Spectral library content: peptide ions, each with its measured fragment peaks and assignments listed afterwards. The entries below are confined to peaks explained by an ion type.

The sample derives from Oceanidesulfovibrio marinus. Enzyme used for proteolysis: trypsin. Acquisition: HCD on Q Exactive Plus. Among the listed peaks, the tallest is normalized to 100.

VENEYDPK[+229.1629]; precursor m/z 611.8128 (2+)
136.076=4.57 <immonium Y>, 201.123=12.47 <a2>
229.118=14.91 <b2>, 230.170=9.99 <intact tag>
343.161=8.78 <b3>, 376.275=12.74 <y1>
472.204=4.43 <b4>, 473.328=100.00 <y2>
588.356=11.80 <y3>, 751.418=7.98 <y4>
Posterior probability: 99%

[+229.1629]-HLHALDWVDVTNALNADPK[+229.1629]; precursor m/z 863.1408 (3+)
159.092=3.47 <immonium W>, 186.087=2.65 <internal NA>
230.170=6.45 <intact tag>, 287.134=3.27 <internal TNA>
344.708=3.42 <b4++>, 367.229=2.97 <b1>
376.275=7.58 <y1>, 458.763=20.84 <b6++>
473.328=100.00 <y2>, 480.312=4.08 <b2>
551.803=10.55 <b7++>, 588.355=9.44 <y3>
601.338=7.16 <b8++>, 617.372=3.96 <b3>
658.851=40.65 <b9++>, 688.408=3.69 <b4>
708.385=8.72 <b10++>, 749.904=9.05 <b11-H2O++>
758.909=4.48 <b11++>, 773.435=13.59 <y5>
801.493=3.65 <b5>, 806.925=4.21 <b12-H2O++>
815.930=8.08 <b12++>, 851.449=16.19 <b13++>
886.520=7.01 <y6>, 916.521=7.83 <b6>
1071.599=2.58 <y8>, 1102.599=2.69 <b7>
1201.666=3.44 <b8>, 1316.695=3.07 <b9>
Posterior probability: 99%

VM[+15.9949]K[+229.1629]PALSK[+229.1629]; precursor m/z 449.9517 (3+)
230.170=100.00 <intact tag>, 247.110=13.06 <b2>
282.181=6.56 <internal PAL>, 302.688=20.04 <b3++>
372.744=14.28 <y5++>, 376.275=45.07 <y1>
386.732=6.25 <b5++>, 463.307=58.98 <y2>
540.370=9.14 <b3-CH4SO>, 551.373=43.90 <y6++>
576.392=36.30 <y3>, 604.369=11.46 <b3>
647.428=17.35 <y4>, 744.482=29.59 <y5>
Posterior probability: 99%